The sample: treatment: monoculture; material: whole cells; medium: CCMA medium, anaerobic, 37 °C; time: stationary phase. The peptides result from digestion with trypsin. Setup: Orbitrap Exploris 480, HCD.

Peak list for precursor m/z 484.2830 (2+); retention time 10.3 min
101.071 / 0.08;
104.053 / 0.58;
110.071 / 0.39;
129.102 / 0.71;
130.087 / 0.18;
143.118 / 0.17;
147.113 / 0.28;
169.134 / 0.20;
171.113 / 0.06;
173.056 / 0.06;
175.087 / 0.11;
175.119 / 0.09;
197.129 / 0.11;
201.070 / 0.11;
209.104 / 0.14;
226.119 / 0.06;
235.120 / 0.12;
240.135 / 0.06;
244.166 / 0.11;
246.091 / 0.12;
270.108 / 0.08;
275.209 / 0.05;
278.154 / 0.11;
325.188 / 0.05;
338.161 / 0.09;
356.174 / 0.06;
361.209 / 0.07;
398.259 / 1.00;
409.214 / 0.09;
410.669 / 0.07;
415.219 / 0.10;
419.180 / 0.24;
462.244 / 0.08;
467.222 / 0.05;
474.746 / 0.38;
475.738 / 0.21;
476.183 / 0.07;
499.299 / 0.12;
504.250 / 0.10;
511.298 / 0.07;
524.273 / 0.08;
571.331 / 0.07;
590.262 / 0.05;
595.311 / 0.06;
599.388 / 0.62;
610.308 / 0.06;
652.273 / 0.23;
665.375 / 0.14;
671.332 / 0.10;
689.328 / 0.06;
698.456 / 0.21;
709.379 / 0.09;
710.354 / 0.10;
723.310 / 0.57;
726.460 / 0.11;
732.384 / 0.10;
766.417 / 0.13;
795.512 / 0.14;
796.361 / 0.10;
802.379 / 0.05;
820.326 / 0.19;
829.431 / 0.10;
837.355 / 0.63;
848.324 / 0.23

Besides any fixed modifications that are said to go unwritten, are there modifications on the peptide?
No modifications to list.

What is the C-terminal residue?
Lysine (K).

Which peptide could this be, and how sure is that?
GDPVGGPIKK (prob. 99%)

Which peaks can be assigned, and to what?
129.10 (y1-H2O+); 130.09 (y1-NH3+); 147.11 (y1+); 173.06 (b2+); 270.11 (b3+); 275.21 (y2+); 325.19 (int(GGPI)); 398.26 (y8++); 599.39 (y6+); 698.46 (y7+); 795.51 (y8+)

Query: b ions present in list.
b2 and b3.